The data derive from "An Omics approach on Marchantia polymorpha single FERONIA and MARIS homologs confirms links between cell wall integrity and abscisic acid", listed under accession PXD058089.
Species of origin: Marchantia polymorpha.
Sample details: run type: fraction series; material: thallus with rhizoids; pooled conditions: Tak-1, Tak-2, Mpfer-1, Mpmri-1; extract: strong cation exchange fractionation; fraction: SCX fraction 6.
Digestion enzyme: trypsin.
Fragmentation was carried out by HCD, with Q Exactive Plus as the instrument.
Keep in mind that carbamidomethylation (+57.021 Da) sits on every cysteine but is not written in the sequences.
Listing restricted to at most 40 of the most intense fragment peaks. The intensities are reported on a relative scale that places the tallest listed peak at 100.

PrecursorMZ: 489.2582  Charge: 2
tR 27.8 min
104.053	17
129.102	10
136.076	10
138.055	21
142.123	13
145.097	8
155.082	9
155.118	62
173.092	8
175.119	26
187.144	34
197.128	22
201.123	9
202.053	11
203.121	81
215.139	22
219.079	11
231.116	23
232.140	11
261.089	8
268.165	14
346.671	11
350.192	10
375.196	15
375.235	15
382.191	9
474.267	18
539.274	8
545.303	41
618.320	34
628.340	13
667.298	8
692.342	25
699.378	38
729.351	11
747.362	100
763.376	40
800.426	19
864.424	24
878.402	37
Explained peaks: {"y1 +R": 175.119, "y3 +AE": 375.196, "y4 +V": 474.267, "y5 +A": 545.303, "y6 +M[+15.9949]": 692.342, "y6²⁺": 346.671, "y7 +A": 763.376, "y7²⁺": 382.191, "y8 +T": 864.424, "b2 +IT": 215.139, "y6-CH4SO": 628.340, "y7-CH4SO": 699.378, "y7-CH4SO²⁺": 350.192, "y8-CH4SO": 800.426, "b2-H2O": 197.128, "b3-H2O": 268.165, "a2": 187.144, "imm. M": 104.053}
Best hit: ITAM[+15.9949]AVAER - 0.99
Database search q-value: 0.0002
Observed mass: 976.502 Da
Apparently also in the isolation window: VMEQDSLR/2 at m/z 489.24, with b2 231.116, y3 375.235, y5 618.320, y6 747.362, y7 878.402